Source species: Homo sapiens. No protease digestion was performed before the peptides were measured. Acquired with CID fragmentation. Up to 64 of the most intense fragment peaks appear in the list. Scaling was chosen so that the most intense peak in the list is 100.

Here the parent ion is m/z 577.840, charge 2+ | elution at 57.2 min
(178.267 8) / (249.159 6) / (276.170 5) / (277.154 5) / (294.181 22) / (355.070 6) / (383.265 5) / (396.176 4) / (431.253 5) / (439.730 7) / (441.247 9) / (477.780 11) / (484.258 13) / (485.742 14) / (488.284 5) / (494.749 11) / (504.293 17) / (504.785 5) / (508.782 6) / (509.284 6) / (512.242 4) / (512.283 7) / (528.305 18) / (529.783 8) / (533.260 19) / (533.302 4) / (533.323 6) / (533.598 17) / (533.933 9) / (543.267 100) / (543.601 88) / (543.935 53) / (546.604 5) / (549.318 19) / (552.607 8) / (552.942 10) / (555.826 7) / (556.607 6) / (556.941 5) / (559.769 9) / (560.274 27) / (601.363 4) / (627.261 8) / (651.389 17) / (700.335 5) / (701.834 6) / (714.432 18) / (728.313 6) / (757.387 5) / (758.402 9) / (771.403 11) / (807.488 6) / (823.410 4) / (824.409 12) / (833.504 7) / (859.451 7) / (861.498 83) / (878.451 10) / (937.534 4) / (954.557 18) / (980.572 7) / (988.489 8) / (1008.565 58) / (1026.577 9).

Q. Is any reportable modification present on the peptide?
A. None.

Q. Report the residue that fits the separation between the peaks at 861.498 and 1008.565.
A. Peak-to-peak difference 147.067; matches phenylalanine (F), residue mass 147.068.

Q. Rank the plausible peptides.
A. {"VTFRPLFFK": "99%"}

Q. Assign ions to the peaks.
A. 276.170 (y(2)-18) | 277.154 (y(2)-17) | 294.181 (y(2)) | 431.253 (b(7)^2) | 441.247 (y(3)) | 477.780 (y(7)^2) | 504.293 (b(4)) | 504.785 (b(8)^2) | 528.305 (y(8)^2) | 651.389 (y(5)) | 714.432 (b(6)) | 807.488 (y(6)) | 833.504 (a(7)) | 861.498 (b(7)) | 937.534 (y(7)-17) | 954.557 (y(7)) | 980.572 (a(8)) | 1008.565 (b(8))

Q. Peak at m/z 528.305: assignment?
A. Ion: y(8)^2. m/z: 528.305. Corresponds to the last 8 residues (TFRPLFFK), charge 2+.

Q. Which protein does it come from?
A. HEAT repeat-containing protein 1 (HEATR1, Q9H583), residues 1910 to 1918.